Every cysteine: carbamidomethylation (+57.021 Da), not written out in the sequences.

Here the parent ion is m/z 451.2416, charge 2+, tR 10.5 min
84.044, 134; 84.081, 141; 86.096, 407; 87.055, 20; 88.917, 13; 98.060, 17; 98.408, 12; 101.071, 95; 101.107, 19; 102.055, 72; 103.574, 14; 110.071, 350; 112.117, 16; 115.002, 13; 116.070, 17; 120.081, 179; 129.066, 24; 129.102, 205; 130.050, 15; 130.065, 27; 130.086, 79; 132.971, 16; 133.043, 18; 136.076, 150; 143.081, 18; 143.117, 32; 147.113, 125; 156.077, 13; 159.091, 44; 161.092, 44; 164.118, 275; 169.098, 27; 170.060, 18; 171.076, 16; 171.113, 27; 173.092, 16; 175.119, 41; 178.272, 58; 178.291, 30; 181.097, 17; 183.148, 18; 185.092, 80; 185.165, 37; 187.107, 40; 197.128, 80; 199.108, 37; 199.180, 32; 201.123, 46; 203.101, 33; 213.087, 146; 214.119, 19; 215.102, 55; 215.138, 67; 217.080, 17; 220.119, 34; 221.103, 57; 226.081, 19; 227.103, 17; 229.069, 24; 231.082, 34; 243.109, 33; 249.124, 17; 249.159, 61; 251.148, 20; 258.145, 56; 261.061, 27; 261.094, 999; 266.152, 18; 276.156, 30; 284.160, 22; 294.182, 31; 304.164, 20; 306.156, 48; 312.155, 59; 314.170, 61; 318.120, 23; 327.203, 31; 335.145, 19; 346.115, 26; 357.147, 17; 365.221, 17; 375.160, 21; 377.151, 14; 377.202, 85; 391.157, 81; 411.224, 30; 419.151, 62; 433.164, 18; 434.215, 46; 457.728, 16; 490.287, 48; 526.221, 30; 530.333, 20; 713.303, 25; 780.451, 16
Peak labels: none
Possible peptides: none found
Observed mass: 900.469 Da

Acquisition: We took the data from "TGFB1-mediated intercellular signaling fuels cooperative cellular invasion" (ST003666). This sample is of Homo sapiens origin. Conditioned media from leader and follower cultures; label-free LC-MS/MS proteomics on Orbitrap Fusion Lumos, searched against human UniProtKB/Swiss-Prot. The sample: material: conditioned medium; strain: follower subpopulation. The proteins had been digested by trypsin. For these measurements the instrument was Thermo Orbitrap Fusion Lumos Tribrid and fragmentation was done by HCD.